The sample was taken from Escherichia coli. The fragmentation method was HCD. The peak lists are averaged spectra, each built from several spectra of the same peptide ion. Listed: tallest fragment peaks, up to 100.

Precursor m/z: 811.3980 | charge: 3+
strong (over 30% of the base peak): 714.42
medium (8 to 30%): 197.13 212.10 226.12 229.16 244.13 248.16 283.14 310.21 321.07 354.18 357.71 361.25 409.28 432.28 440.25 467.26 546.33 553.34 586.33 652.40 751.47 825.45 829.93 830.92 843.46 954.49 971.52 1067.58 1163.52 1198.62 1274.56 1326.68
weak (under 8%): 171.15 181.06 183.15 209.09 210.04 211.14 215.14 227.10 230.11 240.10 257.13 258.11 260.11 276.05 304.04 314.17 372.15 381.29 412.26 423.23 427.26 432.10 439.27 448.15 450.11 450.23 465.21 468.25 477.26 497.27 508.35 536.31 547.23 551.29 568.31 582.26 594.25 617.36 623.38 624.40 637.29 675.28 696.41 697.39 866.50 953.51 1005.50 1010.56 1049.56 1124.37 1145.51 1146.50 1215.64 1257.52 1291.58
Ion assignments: PV internal 197.13 | LT internal 215.14 | b2-H2O+ 226.12 | b2-NH3+ 227.10 | QE-CO internal 230.11 | QE-H2O internal 240.10 | b2+ 244.13 | y2+ 248.16 | ANA internal 257.13 | QE internal 258.11 | MQ internal 260.11 | PAN internal 283.14 | PVI internal 310.21 | VVD internal 314.17 | PANA internal 354.18 | y7++ 357.71 | y3+ 361.25 | PVIV internal 409.28 | a4+ 412.26 | b4-NH3+ 423.23 | IVVD internal 427.26 | y4+ 432.28 | b4+ 440.25 | PANAL internal 467.26 | y9-H2O++ 477.26 | b10-NH3++ 497.27 | PVIVV internal 508.35 | b5-NH3+ 536.31 | y5+ 546.33 | b5+ 553.34 | PANALT internal 568.31 | y6+ 617.36 | PVIVVD internal 623.38 | b6+ 652.40 | y7-H2O+ 696.41 | y7-NH3+ 697.39 | y7+ 714.42 | b7+ 751.47 | y8-H2O+ 825.45 | y8+ 843.46 | b8+ 866.50 | y9-H2O+ 953.51 | y9-NH3+ 954.49 | y9+ 971.52 | b10+ 1010.56 | b11-H2O+ 1049.56 | b11+ 1067.58 | b12+ 1198.62 | b13+ 1326.68
Candidate: DKPVIVVDGSGMQC[Dioxidation]QEPANALTK
Certainty: 98%
Molecular formula: C101H170N28O37S2 | Share of listed intensity explained: 69% | Bonds covered: 18 of 22 | Taxon: Escherichia coli